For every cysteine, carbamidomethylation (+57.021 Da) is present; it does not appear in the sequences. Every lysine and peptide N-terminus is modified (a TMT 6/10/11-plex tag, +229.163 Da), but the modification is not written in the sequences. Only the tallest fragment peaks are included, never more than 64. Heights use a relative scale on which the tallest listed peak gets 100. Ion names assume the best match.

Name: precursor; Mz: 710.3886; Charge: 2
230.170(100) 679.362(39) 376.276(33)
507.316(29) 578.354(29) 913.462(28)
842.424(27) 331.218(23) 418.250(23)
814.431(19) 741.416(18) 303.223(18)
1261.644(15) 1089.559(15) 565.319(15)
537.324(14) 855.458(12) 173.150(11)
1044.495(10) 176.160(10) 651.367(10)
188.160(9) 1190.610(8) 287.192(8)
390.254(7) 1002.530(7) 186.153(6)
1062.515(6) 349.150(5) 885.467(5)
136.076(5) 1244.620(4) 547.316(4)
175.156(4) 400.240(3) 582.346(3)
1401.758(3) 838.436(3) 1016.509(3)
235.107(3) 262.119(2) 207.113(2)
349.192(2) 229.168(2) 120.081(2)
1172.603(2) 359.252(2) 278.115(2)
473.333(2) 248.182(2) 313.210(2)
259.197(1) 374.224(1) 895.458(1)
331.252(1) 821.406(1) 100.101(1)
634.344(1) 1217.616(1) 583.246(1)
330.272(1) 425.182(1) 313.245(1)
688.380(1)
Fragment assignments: 376.276 -> y1, 507.316 -> y2, 578.354 -> y3, 741.416 -> y4, 855.458 -> y5, 1002.530 -> y6, 1089.559 -> y7, 331.218 -> b1, 418.250 -> b2, 565.319 -> b3, 679.362 -> b4, 842.424 -> b5, 913.462 -> b6, 1044.495 -> b7, 359.252 -> y1-NH3, 838.436 -> y5-NH3, 400.240 -> b2-H2O, 895.458 -> b6-H2O, 303.223 -> a1, 390.254 -> a2, 537.324 -> a3, 651.367 -> a4, 814.431 -> a5, 885.467 -> a6, 1016.509 -> a7, 207.113 -> int SF-CO, 235.107 -> int SF, 262.119 -> int FN, 278.115 -> int NY, 349.150 -> int SFN, 425.182 -> int FNY, 120.081 -> F immonium, 136.076 -> Y immonium, 230.170 -> whole tag
Best match: TSFNYAMK
Est. probability: 0.99
Other candidates: none in contention
Mods: only the fixed ones; Elemental formula: C59[13C]8H104N12[15N]2O17S; Share of listed intensity explained: 82%; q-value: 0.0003; Species: Homo sapiens; Order not fixed by the main ion series: none

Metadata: This one is from Homo sapiens. Sample details: material: lysate mix of HEK293, K-562, HepG2 cells and placenta; method: kinobeads pull-down, TMT labelled. Digestion enzyme: trypsin.